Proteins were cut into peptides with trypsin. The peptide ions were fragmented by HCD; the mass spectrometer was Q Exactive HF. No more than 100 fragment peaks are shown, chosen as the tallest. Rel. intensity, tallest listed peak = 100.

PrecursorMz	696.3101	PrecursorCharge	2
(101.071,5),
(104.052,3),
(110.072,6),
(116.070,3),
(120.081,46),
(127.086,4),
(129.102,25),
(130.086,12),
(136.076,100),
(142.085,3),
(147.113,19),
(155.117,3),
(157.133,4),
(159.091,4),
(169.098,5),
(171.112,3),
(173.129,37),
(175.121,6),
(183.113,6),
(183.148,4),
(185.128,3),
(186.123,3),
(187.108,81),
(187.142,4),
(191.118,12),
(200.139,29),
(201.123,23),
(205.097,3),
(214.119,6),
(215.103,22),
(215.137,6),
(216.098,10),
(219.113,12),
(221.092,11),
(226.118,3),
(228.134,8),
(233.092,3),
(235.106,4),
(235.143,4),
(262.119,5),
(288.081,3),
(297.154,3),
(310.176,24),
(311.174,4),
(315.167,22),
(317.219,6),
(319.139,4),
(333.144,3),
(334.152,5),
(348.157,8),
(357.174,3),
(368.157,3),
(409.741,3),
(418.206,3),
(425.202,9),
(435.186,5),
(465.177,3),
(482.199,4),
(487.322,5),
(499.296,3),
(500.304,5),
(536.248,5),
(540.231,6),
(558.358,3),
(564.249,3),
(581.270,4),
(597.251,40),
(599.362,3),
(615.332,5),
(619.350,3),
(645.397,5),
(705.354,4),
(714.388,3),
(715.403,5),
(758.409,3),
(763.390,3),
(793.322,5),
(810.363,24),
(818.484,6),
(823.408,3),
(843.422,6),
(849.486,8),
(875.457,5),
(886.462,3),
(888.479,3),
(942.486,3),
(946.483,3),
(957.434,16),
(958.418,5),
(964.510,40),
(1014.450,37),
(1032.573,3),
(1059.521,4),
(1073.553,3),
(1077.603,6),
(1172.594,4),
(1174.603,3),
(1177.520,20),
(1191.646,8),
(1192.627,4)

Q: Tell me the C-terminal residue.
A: Lysine, symbol K.

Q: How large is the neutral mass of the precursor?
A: Mass (neutral) 1390.606 Da, computed as (m/z − 1.00728) × 2.

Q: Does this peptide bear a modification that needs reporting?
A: No, there is none to report.

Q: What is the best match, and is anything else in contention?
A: DVYGFNVGDDYK
Certainty: 99%

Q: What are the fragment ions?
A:
  120.081 immonium F
  129.102 y1-H2O
  130.086 y1-NH3
  136.076 immonium Y
  147.113 y1
  186.123 internal NV-CO
  187.108 a2
  205.097 internal GF
  214.119 internal NV
  215.103 b2
  221.092 internal YG
  262.119 internal FN
  288.081 internal GDD
  310.176 y2
  319.139 internal GFN
  368.157 internal YGF
  418.206 internal GFNV
  425.202 y3
  435.186 b4
  540.231 y4
  564.249 b5-H2O
  597.251 y5
  810.363 y7
  957.434 y8
  1014.450 y9
  1177.520 y10

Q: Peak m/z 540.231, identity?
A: You are looking at y4 at m/z 540.231, which corresponds to the last 4 residues (DDYK), charge 1+.

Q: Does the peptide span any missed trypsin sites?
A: It has none.